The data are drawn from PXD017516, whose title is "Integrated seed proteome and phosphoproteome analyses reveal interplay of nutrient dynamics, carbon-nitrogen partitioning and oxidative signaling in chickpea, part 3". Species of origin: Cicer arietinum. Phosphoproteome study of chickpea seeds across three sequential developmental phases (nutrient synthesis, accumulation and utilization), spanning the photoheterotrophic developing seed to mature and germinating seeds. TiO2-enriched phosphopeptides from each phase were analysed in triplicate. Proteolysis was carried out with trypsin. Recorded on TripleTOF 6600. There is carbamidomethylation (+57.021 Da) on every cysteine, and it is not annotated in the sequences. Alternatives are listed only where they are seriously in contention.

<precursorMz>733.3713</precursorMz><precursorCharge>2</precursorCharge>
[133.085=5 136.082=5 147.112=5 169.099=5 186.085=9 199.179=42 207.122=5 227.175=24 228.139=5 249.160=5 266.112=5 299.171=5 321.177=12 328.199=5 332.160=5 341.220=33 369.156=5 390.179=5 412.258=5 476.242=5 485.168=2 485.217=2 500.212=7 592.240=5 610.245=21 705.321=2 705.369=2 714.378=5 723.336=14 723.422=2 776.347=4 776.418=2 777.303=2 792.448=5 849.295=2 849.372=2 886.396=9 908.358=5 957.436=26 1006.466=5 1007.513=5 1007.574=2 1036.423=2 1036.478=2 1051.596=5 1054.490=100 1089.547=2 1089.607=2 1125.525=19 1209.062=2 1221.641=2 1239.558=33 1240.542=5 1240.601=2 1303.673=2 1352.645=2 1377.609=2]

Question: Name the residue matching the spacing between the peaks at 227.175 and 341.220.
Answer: That is a gap of 114.045, so it matches asparagine (N) (residue mass 114.043).

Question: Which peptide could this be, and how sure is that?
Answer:
#1 LINAPAYIECSSK, 0.99

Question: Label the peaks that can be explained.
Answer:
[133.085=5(unknown) 136.082=5(unknown) 147.112=5(y1) 169.099=5(internal AP) 186.085=9(unknown) 199.179=42(a2) 207.122=5(unknown) 227.175=24(b2) 228.139=5(unknown) 249.160=5(unknown) 266.112=5(unknown) 299.171=5(internal INA) 321.177=12(y3) 328.199=5(unknown) 332.160=5(internal PAY) 341.220=33(b3) 369.156=5(unknown) 390.179=5(unknown) 412.258=5(b4) 476.242=5(unknown) 485.168=2(unknown) 485.217=2(unknown) 500.212=7(unknown) 592.240=5(y5-H2O) 610.245=21(y5) 705.321=2(y6-H2O) 705.369=2(unknown) 714.378=5(unknown) 723.336=14(y6) 723.422=2(unknown) 776.347=4(unknown) 776.418=2(unknown) 777.303=2(unknown) 792.448=5(unknown) 849.295=2(unknown) 849.372=2(unknown) 886.396=9(y7) 908.358=5(unknown) 957.436=26(y8) 1006.466=5(unknown) 1007.513=5(unknown) 1007.574=2(unknown) 1036.423=2(unknown) 1036.478=2(y9-H2O) 1051.596=5(unknown) 1054.490=100(y9) 1089.547=2(unknown) 1089.607=2(unknown) 1125.525=19(y10) 1209.062=2(unknown) 1221.641=2(unknown) 1239.558=33(y11) 1240.542=5(unknown) 1240.601=2(unknown) 1303.673=2(unknown) 1352.645=2(y12) 1377.609=2(unknown)]

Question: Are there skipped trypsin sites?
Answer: No, none.